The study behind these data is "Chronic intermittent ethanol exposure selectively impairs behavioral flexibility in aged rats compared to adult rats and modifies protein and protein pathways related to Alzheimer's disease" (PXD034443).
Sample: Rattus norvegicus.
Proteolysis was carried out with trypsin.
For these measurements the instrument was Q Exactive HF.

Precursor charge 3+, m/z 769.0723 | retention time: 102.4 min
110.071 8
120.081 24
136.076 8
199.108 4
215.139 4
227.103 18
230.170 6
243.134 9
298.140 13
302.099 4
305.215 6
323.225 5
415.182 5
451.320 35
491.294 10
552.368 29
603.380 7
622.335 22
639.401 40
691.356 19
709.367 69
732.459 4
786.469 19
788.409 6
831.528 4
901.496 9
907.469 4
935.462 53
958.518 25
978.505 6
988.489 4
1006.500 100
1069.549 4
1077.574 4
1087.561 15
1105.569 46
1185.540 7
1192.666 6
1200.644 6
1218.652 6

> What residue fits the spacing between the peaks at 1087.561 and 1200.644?
A difference of 113.083 is observed; it matches leucine or isoleucine (L/I), residue mass 113.084.

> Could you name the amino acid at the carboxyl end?
That is lysine (K).

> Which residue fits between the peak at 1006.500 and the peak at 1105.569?
A residue mass of 99.068, that of valine (V), matches the observed gap of 99.069.

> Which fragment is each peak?
451.32	y1
552.37	y2
639.40	y3
786.47	y4
901.50	y5
958.52	y6
1087.56	y7
1200.64	y8
491.29	b1
622.34	b2
709.37	b3
935.46	b5
1006.50	b6
1105.57	b7
1218.65	b8
1069.55	y7-H2O
691.36	b3-H2O
788.41	b4-H2O
988.49	b6-H2O
907.47	a5
978.51	a6
1077.57	a7
199.11	PE-CO internal
215.14	LE-CO internal
227.10	PE internal
243.13	LE internal
298.14	PEA internal
302.10	EGD internal
415.18	LEGD internal
120.08	F immonium
305.22	cleaved tag

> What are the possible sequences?
(+304.21)-WMSPEAVLEGDFSTK(+304.21) [99%]

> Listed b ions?
b1, b2, b3, b5, b6, b7 and b8.

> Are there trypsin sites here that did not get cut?
There are none.

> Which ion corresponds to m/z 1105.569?
You are looking at b7 at m/z 1105.569, which corresponds to the first 7 residues (WMSPEAV), charge 1+.